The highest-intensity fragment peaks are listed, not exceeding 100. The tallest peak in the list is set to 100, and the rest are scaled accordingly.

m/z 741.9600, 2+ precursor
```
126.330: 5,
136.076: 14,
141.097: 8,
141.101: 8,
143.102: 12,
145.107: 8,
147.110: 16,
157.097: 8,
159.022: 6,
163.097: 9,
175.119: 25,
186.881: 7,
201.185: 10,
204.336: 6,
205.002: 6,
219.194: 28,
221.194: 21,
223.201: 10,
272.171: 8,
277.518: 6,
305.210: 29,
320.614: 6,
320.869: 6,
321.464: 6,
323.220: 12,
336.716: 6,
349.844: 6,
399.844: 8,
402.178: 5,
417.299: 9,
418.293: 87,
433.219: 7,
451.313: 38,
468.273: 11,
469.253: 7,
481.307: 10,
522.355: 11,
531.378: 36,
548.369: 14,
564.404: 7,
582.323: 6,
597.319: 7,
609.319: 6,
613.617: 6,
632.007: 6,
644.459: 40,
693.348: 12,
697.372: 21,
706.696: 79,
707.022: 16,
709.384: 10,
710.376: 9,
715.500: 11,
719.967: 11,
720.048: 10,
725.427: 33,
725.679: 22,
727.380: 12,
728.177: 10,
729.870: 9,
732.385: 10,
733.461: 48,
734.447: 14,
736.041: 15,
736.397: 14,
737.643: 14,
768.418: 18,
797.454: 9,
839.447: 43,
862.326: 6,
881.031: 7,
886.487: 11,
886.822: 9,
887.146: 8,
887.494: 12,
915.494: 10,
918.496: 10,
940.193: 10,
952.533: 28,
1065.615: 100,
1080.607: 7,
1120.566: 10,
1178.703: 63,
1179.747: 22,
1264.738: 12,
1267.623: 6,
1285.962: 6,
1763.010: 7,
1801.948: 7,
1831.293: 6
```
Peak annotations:
mz,ion
175.119,y1 +R
697.372,y6
768.418,y7 +A
839.447,y8 +A
952.533,y9 +I
1065.615,y10 +L
418.293,b1 +[+304.2054]-I
531.378,b2 +L
644.459,b3 +I
715.500,b4 +A
305.210,cleaved tag
Sequence: [+304.2054]-ILIAAHGNTLR
Reliability: 0.98
Calculated mass: 1481.8985 Da | Error: +4.7 ppm | Cleavages seen: 6 of 10 | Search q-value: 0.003 | Species: Phaeodactylum tricornutum | Residues whose order the peaks leave open: H6-L10

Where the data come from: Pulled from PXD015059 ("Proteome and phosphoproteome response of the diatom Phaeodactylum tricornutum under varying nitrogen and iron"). Sample origin: Phaeodactylum tricornutum. Conditions of this sample: material: cells. Proteins were proteolysed with trypsin. The experiment used LTQ Orbitrap Velos as its mass spectrometer.